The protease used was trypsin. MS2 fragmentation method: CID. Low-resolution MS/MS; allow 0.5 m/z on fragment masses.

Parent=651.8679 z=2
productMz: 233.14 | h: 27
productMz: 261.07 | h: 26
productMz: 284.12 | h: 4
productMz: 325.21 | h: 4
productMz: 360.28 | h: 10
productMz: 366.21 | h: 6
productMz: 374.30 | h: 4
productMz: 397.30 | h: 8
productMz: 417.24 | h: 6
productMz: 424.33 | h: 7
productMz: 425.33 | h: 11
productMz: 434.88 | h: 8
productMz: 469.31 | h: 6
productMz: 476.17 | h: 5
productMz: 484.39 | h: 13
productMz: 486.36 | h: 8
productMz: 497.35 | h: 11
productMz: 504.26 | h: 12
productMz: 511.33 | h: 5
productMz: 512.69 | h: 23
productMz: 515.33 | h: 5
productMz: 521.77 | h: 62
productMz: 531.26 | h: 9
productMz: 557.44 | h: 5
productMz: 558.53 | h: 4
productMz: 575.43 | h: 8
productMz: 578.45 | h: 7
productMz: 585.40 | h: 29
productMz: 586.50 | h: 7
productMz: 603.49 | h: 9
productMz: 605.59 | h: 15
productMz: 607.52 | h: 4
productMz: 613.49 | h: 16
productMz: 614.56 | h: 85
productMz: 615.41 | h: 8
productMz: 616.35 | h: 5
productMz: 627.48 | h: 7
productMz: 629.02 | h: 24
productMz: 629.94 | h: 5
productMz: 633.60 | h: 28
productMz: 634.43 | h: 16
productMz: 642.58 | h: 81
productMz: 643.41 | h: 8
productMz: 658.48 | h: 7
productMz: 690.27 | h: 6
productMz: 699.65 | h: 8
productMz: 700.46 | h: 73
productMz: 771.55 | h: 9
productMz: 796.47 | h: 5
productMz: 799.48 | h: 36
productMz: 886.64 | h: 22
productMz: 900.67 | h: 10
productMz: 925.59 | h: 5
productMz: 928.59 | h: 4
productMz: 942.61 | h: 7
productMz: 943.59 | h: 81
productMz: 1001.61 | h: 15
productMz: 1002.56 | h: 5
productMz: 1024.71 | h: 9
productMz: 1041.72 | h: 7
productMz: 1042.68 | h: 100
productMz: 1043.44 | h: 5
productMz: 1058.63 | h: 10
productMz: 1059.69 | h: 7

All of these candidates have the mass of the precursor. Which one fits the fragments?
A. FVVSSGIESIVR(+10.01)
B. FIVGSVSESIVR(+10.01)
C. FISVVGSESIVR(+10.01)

Choice B, FIVGSVSESIVR(+10.01). In terms of matched b and y ions, the counts are 6 for A, 17 for B and 11 for C.

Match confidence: 99%
Fragment ions:
mz,ion
1042.68,y10
943.59,y9
642.58,precursor-H2O^2
700.46,y6
521.77,y10^2
799.48,y7
585.40,b6-H2O
233.14,a2
886.64,y8
613.49,y5
1001.61,b10-H2O
484.39,y4
504.26,b5
360.28,b3
1024.71,y10-H2O
603.49,b6
397.30,y3
434.88,y8-H2O^2
486.36,b5-H2O
575.43,a6
578.45,y11^2
586.50,b6-H2O M+1
417.24,b4
925.59,y9-H2O
1002.56,b10-H2O M+1
284.12,y2